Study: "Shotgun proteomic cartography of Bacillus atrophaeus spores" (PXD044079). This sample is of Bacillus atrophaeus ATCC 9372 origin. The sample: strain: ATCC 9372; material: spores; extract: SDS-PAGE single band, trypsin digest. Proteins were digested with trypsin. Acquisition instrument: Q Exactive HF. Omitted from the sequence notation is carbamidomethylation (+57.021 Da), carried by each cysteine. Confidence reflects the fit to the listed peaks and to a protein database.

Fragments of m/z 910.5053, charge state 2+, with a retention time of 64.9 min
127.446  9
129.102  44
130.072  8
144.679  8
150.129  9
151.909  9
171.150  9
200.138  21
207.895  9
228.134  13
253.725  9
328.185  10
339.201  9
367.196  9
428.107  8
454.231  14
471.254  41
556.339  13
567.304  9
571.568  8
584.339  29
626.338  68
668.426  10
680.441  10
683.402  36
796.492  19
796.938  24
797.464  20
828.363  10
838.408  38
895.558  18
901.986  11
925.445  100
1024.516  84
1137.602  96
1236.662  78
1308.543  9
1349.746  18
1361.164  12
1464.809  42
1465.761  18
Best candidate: NLKDIVIVSPDHGGVTR
Certainty: 99%
PTMs: none; Calculated monoisotopic mass: 1818.9952 Da; Share of listed intensity explained: 74%; Bond coverage: 8 of 16; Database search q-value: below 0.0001; From protein: Ribose-phosphate pyrophosphokinase (prs, A0ABM5M3B0); Species: Bacillus atrophaeus; Neutral mass: 1818.996 Da; Order taken from the database: N1-L2, K3-D4, P10-D11, H12-R17
Fragment matches:
| m/z | ion |
|---|---|
| 626.338 | y6 |
| 838.408 | y8 |
| 925.445 | y9 |
| 1024.516 | y10 |
| 1137.602 | y11 |
| 1236.662 | y12 |
| 1349.746 | y13 |
| 796.938 | y15^2+ |
| 228.134 | b2 |
| 471.254 | b4 |
| 584.339 | b5 |
| 683.402 | b6 |
| 796.492 | b7 |
| 895.558 | b8 |
| 339.201 | b3-NH3 |
| 454.231 | b4-NH3 |
| 567.304 | b5-NH3 |
| 200.138 | a2 |
| 556.339 | a5 |
| 901.986 | precursor-NH3^2+ |
| 328.185 | DIV internal |